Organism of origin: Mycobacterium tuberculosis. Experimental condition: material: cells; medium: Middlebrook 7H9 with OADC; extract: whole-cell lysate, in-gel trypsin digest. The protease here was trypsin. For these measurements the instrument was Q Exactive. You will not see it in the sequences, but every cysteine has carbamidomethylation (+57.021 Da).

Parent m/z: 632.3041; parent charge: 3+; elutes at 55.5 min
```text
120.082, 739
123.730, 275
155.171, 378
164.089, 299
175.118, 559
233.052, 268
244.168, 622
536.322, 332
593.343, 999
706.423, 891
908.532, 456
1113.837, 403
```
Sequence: EEVDNNCQSILGYVVR (very likely)
Modified residues: only the fixed ones
Bonds covered: 4 of 15
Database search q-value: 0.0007
Neutral mass: 1893.890 Da
Order not fixed by the main ion series: E1-I10, Y13-V15
Matched peaks:
- y1+, 175.118
- y4+, 536.322
- y5+, 593.343
- y6+, 706.423